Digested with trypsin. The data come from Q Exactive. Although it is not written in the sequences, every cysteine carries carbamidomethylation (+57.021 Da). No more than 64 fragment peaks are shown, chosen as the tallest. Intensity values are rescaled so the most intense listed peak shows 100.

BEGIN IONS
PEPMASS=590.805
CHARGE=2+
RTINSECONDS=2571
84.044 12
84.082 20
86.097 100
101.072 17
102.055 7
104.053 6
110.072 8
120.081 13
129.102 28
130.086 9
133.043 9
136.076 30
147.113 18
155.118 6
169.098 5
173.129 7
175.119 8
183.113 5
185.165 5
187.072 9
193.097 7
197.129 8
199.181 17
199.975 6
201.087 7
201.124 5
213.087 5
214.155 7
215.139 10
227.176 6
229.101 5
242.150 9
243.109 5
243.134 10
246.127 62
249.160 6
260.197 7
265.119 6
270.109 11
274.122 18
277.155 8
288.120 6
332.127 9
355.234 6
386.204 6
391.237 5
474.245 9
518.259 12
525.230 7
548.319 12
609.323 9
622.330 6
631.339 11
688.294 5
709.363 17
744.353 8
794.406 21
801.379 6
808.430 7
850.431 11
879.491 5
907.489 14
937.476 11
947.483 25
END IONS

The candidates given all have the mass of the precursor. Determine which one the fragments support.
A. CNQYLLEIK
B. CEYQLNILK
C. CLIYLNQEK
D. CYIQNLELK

Answer: C

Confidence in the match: very high
Ion assignments: 86.10 [immonium L/I], 246.13 [a2], 136.08 [immonium Y], 129.10 [y1-H2O], 794.41 [y6], 84.08 [immonium K-NH3], 274.12 [b2], 147.11 [y1], 199.18 [internal-LI-CO], 101.07 [immonium Q], 907.49 [y7], 518.26 [y4], 84.04 [immonium E-H2O], 631.34 [y5], 130.09 [y1-NH3], 133.04 [a1], 277.16 [internal-IY], 102.06 [immonium E], 227.18 [internal-LI], 386.20 [y3-H2O], 249.16 [internal-IY-CO], 243.11 [internal-NQ]
Probably co-isolated: IEEVSLGNYR [z=2] - 175.12 [y1], 243.13 [b2], 622.33 [y5], 709.36 [y6], 808.43 [y7], 937.48 [y8]